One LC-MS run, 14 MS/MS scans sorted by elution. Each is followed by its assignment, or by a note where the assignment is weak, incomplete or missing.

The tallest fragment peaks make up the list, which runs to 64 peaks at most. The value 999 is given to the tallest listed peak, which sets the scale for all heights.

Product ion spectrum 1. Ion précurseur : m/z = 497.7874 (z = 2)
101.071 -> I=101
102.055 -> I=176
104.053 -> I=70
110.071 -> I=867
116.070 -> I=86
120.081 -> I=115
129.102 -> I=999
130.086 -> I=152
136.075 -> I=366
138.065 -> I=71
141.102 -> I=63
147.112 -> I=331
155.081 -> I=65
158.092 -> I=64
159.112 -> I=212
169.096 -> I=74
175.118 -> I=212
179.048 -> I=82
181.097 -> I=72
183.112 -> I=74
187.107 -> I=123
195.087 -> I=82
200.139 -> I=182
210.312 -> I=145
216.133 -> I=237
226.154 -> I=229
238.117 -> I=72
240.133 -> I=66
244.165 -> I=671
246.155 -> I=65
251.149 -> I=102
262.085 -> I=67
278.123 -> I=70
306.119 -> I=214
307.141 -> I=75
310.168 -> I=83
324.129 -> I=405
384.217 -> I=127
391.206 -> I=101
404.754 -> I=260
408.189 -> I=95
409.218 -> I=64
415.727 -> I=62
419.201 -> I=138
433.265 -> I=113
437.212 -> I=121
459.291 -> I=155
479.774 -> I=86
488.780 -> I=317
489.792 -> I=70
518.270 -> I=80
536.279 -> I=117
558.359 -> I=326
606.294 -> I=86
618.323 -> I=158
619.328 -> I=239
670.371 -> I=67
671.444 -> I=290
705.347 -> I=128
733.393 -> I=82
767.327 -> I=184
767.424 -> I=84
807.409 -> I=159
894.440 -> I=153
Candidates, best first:
1. EGHLVSKPK	99%
Explained peaks: 102.055 a1+ | 110.071 immonium H | 129.102 y1-H2O+ | 130.086 y1-NH3+ | 147.112 y1+ | 159.112 VS-CO internal | 169.096 VS-H2O internal | 187.107 VS internal | 195.087 GH internal | 216.133 SK internal | 226.154 y2-H2O+ | 244.165 y2+ | 251.149 HL internal | 306.119 b3-H2O+ | 324.129 b3+ | 404.754 y7++ | 409.218 a4+ | 415.727 b8-H2O++ | 419.201 b4-H2O+ | 433.265 y8++ | 437.212 b4+ | 459.291 y4+ | 488.780 parent-H2O++ | 518.270 b5-H2O+ | 536.279 b5+ | 558.359 y5+ | 671.444 y6+ | 733.393 b7-H2O+

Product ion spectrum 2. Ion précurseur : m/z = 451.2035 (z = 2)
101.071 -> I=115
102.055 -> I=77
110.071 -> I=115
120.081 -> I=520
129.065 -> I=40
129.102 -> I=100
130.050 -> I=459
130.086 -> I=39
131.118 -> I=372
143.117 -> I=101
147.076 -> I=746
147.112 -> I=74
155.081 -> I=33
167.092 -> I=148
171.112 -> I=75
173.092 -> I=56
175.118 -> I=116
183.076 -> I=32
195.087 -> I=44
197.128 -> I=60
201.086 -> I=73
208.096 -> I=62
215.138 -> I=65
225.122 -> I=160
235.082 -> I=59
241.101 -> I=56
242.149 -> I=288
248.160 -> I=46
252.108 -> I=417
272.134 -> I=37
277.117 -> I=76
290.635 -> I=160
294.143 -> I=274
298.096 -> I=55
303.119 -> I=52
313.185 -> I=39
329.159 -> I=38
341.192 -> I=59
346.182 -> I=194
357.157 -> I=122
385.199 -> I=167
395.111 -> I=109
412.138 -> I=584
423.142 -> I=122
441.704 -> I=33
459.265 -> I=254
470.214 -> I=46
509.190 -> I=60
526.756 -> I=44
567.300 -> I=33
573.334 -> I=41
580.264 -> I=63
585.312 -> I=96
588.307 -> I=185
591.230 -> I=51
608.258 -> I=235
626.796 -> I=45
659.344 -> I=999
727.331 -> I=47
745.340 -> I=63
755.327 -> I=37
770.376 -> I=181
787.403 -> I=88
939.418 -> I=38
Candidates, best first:
1. NHC(+57.02)PVFQ	98%
Explained peaks: 101.071 immonium Q | 110.071 immonium H | 120.081 immonium F | 129.065 y1-H2O+ | 130.050 y1-NH3+ | 147.076 y1+ | 197.128 PV internal | 235.082 b2-NH3+ | 252.108 b2+ | 277.117 y2-NH3+ | 294.143 y2+ | 298.096 HC(+57.02) internal | 357.157 C(+57.02)PV internal | 395.111 b3-NH3+ | 412.138 b3+ | 509.190 b4+ | 580.264 a5+ | 591.230 b5-NH3+ | 608.258 b5+ | 727.331 a6+ | 755.327 b6+

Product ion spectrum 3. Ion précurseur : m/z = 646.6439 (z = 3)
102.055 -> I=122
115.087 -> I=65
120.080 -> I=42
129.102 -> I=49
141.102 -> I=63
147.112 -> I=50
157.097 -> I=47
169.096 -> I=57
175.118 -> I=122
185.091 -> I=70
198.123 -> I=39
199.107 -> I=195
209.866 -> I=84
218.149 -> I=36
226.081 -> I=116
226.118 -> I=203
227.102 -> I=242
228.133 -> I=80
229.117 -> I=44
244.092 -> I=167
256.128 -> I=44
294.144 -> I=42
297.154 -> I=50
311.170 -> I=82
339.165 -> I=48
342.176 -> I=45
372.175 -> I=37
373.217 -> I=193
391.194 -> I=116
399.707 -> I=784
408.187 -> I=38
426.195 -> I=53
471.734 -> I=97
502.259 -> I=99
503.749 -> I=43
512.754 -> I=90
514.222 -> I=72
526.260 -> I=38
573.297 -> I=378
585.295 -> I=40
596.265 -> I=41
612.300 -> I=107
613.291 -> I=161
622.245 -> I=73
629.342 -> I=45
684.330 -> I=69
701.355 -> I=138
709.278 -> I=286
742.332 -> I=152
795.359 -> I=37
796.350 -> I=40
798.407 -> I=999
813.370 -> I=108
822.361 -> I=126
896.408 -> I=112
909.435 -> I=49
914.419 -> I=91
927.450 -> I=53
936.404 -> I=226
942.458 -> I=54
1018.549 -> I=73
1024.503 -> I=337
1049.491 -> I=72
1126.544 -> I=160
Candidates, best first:
1. SPAGSNVEATPEPQAEPTR	99%
Explained peaks: 102.055 immonium E | 141.102 PA-CO internal | 157.097 a2+ | 169.096 PA internal | 175.118 y1+ | 185.091 b2+ | 198.123 PQ-CO internal | 199.107 TP internal | 226.118 PQ internal | 227.102 PE internal | 228.133 a3+ | 229.117 VE internal | 256.128 b3+ | 297.154 PQA internal | 342.176 y6-H2O++ | 373.217 y3+ | 391.194 y7-NH3++ | 399.707 y7++ | 426.195 EPQA internal | 502.259 y4+ | 503.749 y9-H2O++ | 512.754 y9++ | 514.222 b6+ | 526.260 PAGSNV internal | 573.297 y5+ | 585.295 a7+ | 596.265 b7-NH3+ | 613.291 b7+ | 684.330 y6-NH3+ | 701.355 y6+ | 742.332 b8+ | 795.359 b9-H2O+ | 796.350 b9-NH3+ | 798.407 y7+ | 813.370 b9+ | 896.408 b10-H2O+ | 909.435 y8-H2O+ | 914.419 b10+ | 927.450 y8+ | 1024.503 y9+

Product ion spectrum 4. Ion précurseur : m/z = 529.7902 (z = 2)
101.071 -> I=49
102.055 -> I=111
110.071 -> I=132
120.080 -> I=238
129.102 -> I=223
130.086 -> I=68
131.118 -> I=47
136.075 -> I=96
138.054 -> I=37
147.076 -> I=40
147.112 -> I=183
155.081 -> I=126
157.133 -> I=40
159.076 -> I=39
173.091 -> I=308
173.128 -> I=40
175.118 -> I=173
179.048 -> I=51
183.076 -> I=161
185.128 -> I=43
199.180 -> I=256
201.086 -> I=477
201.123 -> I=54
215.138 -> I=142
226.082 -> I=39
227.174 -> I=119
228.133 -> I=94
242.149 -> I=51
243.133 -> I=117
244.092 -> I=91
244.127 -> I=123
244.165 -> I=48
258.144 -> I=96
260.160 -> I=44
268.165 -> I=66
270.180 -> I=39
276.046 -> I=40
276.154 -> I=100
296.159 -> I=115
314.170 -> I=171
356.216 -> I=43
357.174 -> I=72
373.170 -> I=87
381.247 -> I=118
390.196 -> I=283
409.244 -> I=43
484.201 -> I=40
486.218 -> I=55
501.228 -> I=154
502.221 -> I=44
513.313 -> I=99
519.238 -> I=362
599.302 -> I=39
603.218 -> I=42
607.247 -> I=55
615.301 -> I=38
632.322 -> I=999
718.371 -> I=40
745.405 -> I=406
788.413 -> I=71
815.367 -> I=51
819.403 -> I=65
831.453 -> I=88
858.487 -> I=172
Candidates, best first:
1. EALILENEK	99%
Explained peaks: 102.055 a1+ | 129.102 y1-H2O+ | 130.086 y1-NH3+ | 147.112 y1+ | 157.133 AL-CO internal | 173.091 a2+ | 183.076 b2-H2O+ | 185.128 AL internal | 199.180 LI-CO internal | 201.086 b2+ | 215.138 LE-CO internal | 226.082 EN-H2O internal | 227.174 LI internal | 243.133 LE internal | 244.092 EN internal | 258.144 y2-H2O+ | 276.154 y2+ | 296.159 b3-H2O+ | 314.170 b3+ | 356.216 ILE internal | 357.174 LEN internal | 373.170 y3-NH3+ | 390.196 y3+ | 409.244 b4-H2O+ | 486.218 LENE internal | 501.228 y4-H2O+ | 519.238 y4+ | 615.301 y5-NH3+ | 632.322 y5+ | 745.405 y6+ | 858.487 y7+

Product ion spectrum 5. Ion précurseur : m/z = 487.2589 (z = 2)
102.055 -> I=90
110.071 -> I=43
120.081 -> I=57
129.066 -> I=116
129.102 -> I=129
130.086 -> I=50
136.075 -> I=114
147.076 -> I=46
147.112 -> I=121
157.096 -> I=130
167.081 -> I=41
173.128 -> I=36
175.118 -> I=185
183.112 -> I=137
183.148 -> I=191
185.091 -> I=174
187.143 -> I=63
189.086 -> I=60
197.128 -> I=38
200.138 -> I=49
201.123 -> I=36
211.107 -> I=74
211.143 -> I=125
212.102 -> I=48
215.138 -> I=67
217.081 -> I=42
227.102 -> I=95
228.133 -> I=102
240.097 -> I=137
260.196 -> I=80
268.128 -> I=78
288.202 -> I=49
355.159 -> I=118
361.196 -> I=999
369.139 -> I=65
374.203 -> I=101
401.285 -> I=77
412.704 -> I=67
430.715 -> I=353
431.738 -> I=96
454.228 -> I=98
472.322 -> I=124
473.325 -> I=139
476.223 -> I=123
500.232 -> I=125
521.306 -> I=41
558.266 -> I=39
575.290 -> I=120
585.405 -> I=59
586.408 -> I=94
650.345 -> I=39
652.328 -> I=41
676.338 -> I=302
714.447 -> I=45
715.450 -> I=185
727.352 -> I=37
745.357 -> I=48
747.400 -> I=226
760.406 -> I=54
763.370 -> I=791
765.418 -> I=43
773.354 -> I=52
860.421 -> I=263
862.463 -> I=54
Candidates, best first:
1. LPSTVDWR	99%
Explained peaks: 157.096 PS-CO internal | 167.081 PS-H2O internal | 173.128 TV-CO internal | 175.118 y1+ | 183.112 TV-H2O internal | 183.148 a2+ | 185.091 PS internal | 189.086 ST internal | 201.123 TV internal | 211.143 b2+ | 361.196 y2+ | 430.715 y7++ | 476.223 y3+ | 500.232 PSTVD internal | 558.266 y4-NH3+ | 575.290 y4+ | 676.338 y5+ | 745.357 y6-H2O+ | 763.370 y6+ | 860.421 y7+

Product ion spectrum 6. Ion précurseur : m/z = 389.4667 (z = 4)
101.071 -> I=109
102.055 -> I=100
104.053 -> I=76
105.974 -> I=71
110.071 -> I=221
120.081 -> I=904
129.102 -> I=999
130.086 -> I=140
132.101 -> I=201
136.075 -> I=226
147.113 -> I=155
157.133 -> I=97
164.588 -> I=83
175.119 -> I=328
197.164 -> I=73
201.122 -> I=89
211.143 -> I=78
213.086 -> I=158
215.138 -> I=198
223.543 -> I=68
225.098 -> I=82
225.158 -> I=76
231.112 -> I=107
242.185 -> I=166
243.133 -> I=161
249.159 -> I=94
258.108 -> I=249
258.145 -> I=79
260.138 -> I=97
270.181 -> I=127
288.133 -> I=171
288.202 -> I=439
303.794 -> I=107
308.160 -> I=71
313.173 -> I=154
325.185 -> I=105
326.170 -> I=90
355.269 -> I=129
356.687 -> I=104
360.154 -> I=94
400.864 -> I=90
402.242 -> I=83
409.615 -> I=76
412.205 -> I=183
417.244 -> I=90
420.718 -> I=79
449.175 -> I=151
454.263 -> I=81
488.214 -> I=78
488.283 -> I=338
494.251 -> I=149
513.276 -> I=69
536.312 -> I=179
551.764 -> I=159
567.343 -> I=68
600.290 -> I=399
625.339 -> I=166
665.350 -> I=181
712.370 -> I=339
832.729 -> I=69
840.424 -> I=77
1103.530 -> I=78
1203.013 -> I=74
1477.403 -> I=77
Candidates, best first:
1. IKLPDFQSHAEIR isolated at M+1	98%
Explained peaks: 101.071 immonium Q | 102.055 immonium E | 110.071 immonium H | 120.081 immonium F | 175.119 y1+ | 211.143 LP internal | 213.086 PD internal | 215.138 EI-CO internal | 225.098 SH internal | 225.158 b2-NH3+ | 242.185 b2+ | 243.133 EI internal | 288.202 y2+ | 313.173 y5++ | 326.170 LPD internal | 355.269 b3+ | 356.687 y6++ | 360.154 PDF internal | 412.205 y7-NH3++ | 417.244 y3+ | 420.718 y7++ | 454.263 KLPD internal | 488.214 PDFQ internal | 488.283 y4+ | 494.251 y8++ | 551.764 y9++ | 567.343 b5+ | 600.290 y10++ | 625.339 y5+ | 712.370 y6+ | 840.424 y7+

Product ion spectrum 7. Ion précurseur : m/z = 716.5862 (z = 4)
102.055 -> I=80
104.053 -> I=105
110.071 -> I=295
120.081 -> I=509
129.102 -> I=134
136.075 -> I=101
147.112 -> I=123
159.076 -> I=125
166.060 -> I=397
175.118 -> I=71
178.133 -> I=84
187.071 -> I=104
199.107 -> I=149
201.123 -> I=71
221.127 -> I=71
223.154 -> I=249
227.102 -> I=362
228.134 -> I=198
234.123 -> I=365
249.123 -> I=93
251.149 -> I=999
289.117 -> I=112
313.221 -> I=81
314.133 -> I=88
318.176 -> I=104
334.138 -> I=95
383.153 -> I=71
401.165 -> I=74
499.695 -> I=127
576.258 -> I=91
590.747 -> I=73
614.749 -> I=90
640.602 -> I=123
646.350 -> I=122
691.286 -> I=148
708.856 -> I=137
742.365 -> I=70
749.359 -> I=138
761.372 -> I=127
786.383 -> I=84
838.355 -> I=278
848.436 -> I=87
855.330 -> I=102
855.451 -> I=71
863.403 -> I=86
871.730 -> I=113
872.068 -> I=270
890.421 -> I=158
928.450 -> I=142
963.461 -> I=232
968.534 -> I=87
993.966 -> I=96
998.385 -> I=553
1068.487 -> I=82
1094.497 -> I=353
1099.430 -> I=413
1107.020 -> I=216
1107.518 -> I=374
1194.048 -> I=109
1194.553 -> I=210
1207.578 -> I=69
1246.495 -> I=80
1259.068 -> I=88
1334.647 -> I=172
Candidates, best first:
1. LHPESSPEMGDIHVTETIEDIDRDK	90%
Explained peaks: 102.055 immonium E | 104.053 immonium M | 110.071 immonium H | 129.102 y1-H2O+ | 147.112 y1+ | 223.154 a2+ | 251.149 b2+ | 314.133 PES internal | 401.165 PESS internal | 590.747 b11++ | 646.350 y5+ | 761.372 y6+ | 871.730 y23+++ | 872.068 y23+++ isotope | 890.421 y7+ | 928.450 y16++ | 993.966 y17++ | 1107.020 y19++ | 1107.518 y19++ isotope | 1194.048 y21++ | 1194.553 y21++ isotope | 1334.647 y11+

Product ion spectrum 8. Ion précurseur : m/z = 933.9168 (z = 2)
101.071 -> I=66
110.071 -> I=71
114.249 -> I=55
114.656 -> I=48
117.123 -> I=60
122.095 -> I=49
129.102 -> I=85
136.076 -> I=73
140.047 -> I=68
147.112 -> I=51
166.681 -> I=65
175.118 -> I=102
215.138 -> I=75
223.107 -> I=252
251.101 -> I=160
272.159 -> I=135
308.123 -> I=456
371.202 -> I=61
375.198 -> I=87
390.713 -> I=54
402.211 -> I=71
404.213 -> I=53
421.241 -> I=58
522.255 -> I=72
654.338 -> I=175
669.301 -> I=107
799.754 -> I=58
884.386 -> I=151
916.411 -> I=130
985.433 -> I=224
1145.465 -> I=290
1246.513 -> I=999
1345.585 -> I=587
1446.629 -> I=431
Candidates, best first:
1. SYGLTVTC(+57.02)TSQYMEAR	90%
Explained peaks: 101.071 immonium Q | 136.076 immonium Y | 175.118 y1+ | 215.138 LT internal | 223.107 a2+ | 251.101 b2+ | 272.159 GLT internal | 308.123 b3+ | 375.198 y3+ | 522.255 b5+ | 669.301 y5+ | 884.386 y7+ | 985.433 y8+ | 1145.465 y9+ | 1246.513 y10+ | 1345.585 y11+ | 1446.629 y12+

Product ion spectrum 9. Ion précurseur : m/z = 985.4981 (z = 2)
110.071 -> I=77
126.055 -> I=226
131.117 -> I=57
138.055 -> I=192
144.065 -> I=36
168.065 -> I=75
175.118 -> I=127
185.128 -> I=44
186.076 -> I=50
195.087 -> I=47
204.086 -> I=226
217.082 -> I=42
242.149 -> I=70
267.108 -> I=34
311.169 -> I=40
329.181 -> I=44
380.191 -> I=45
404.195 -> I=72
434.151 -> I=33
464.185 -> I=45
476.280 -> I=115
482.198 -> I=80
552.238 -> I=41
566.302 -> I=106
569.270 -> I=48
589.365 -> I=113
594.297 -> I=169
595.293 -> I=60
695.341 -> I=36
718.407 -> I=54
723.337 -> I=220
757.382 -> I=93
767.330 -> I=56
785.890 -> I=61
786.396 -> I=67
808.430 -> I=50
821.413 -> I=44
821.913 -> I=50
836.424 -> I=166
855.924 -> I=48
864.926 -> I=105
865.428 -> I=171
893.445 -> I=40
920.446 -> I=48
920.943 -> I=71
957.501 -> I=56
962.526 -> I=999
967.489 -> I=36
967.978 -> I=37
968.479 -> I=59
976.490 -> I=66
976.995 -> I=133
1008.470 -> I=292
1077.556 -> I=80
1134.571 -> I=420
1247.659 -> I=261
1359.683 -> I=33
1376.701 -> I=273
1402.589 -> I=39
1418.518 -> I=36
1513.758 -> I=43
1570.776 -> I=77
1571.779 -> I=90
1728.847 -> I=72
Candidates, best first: unassigned

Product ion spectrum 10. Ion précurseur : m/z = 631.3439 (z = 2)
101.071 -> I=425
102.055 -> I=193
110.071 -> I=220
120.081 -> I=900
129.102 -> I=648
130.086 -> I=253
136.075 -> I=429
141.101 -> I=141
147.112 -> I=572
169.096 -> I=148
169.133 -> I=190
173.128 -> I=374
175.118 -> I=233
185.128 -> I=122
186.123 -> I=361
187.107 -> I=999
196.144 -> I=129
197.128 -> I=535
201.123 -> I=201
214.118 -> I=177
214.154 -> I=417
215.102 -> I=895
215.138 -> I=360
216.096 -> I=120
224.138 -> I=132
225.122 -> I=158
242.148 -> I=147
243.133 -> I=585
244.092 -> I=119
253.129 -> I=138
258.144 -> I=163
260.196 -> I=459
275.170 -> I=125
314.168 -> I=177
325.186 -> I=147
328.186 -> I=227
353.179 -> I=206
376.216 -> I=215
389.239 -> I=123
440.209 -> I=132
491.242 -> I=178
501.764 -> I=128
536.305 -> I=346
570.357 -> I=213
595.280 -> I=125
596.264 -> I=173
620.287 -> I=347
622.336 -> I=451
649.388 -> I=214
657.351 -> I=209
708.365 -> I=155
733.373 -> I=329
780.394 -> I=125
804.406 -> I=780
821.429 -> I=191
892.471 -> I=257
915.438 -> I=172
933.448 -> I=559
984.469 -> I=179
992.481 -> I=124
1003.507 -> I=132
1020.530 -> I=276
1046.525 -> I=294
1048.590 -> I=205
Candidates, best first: no peptide assigned

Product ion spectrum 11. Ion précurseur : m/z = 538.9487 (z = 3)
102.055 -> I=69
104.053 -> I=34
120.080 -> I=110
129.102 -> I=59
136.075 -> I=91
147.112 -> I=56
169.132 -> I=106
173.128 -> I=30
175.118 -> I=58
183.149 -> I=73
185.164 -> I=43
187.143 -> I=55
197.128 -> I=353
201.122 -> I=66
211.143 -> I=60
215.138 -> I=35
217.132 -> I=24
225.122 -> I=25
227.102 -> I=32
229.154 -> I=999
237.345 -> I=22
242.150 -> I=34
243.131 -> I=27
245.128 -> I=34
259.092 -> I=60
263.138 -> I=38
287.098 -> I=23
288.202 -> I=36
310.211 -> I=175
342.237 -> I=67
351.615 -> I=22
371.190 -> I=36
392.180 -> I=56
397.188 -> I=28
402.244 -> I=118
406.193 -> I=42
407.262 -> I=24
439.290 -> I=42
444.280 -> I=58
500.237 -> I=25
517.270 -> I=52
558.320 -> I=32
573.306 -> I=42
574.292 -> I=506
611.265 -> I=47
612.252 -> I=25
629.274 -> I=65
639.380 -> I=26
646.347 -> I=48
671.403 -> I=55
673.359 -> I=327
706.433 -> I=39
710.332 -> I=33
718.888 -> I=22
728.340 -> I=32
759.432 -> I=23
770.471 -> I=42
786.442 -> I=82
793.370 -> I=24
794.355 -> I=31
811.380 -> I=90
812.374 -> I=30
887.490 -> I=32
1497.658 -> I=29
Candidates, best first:
1. QLEEEVTLVGN(+0.98)NLR	98%
Explained peaks: 102.055 immonium E | 175.118 y1+ | 225.122 b2-NH3+ | 242.150 b2+ | 287.098 GN(+0.98)N internal | 288.202 y2+ | 371.190 b3+ | 402.244 y3+ | 500.237 b4+ | 517.270 y4+ | 574.292 y5+ | 611.265 b5-H2O+ | 612.252 b5-NH3+ | 629.274 b5+ | 673.359 y6+ | 710.332 b6-H2O+ | 728.340 b6+ | 786.442 y7+ | 811.380 b7-H2O+ | 887.490 y8+

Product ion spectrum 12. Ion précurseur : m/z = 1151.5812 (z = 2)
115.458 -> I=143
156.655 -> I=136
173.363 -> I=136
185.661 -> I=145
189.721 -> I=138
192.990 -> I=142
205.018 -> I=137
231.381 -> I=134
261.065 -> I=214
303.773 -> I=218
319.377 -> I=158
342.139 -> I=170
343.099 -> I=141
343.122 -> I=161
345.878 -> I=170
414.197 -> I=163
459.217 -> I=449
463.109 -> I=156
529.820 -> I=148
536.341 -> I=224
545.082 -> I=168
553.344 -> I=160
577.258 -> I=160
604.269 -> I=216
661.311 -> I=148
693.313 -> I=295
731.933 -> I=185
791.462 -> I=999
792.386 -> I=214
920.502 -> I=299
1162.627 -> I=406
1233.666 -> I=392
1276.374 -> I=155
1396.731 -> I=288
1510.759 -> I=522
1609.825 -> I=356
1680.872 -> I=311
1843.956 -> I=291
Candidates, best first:
1. TGSNVYAVNYALEEPGTYILK	99%
Explained peaks: 342.139 b4-H2O+ | 343.122 b4-NH3+ | 459.217 b5+ | 536.341 y4+ | 604.269 b6-H2O+ | 693.313 b7+ | 791.462 y7+ | 792.386 b8+ | 920.502 y8+ | 1162.627 y10+ | 1233.666 y11+ | 1396.731 y12+ | 1510.759 y13+ | 1609.825 y14+ | 1680.872 y15+

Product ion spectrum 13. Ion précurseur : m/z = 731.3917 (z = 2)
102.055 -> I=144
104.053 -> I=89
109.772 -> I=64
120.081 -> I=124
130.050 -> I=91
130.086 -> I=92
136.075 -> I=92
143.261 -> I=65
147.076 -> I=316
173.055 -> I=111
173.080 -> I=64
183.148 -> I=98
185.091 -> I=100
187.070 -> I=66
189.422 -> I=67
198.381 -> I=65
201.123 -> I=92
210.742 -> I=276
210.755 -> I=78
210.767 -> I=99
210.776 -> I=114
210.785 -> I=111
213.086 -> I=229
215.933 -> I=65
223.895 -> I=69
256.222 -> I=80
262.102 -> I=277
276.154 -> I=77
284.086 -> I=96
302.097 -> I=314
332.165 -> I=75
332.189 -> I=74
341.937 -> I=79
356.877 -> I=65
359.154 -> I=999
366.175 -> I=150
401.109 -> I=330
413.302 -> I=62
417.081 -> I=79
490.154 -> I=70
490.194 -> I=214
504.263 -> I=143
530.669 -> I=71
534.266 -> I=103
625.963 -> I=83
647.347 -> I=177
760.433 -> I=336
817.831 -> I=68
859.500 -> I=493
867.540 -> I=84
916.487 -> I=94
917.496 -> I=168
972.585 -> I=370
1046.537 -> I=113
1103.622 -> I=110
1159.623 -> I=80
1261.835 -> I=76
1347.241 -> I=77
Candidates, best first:
1. DLHPAILVIMPDQ	99%
Explained peaks: 104.053 immonium M | 130.050 y1-NH3+ | 147.076 y1+ | 185.091 PD-CO internal | 201.123 a2+ | 213.086 PD internal | 262.102 y2+ | 359.154 y3+ | 366.175 b3+ | 490.194 y4+ | 534.266 b5+ | 647.347 b6+ | 760.433 b7+ | 859.500 b8+ | 972.585 b9+ | 1103.622 b10+

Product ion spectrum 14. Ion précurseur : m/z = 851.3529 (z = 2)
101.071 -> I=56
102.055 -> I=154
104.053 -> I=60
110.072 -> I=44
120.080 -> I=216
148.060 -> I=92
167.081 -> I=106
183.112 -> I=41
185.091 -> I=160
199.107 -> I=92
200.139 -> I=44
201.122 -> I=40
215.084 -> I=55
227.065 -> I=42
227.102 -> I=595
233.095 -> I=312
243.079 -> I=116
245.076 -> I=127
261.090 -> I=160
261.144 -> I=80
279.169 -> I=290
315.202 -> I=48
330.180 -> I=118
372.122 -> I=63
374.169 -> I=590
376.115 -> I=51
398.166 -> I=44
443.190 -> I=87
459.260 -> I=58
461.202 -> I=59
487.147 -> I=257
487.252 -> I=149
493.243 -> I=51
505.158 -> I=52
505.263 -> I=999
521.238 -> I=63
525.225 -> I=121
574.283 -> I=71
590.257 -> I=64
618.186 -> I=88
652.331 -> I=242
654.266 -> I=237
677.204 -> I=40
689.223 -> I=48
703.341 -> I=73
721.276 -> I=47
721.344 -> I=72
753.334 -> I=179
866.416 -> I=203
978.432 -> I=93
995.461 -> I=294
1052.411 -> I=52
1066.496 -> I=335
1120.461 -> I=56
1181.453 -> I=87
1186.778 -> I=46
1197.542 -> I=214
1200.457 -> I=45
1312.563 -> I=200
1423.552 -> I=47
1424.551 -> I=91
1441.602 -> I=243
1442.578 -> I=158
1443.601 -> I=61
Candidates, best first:
1. EMEDMAELVEQNLE, carrying a sodium ion in place of a proton (+21.982 Da) at an undetermined site	90%
Explained peaks: 101.071 immonium Q | 102.055 a1+ | 104.053 immonium M | 148.060 y1+ | 227.065 ED-H2O internal | 233.095 a2+ | 243.079 b2-H2O+ | 245.076 ED internal | 261.090 b2+ | 261.144 y2+ | 372.122 b3-H2O+ | 376.115 MED internal | 487.147 b4-H2O+ | 505.158 b4+ | 618.186 b5-H2O+ | 654.266 y5+ | 689.223 b6-H2O+ | 753.334 y6+ | 866.416 y7+ | 978.432 y8-NH3+ | 995.461 y8+ | 1066.496 y9+ | 1181.453 b10-H2O+ | 1197.542 y10+ | 1312.563 y11+ | 1423.552 b12-H2O+ | 1441.602 y12+

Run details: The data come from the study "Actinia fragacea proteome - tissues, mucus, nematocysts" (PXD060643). The sample was prepared from Actinia fragacea. Recorded for this sample: extract: SDT buffer protein extract, trypsin digest. Peptides were produced with trypsin as the protease. Acquisition instrument: Q Exactive HF.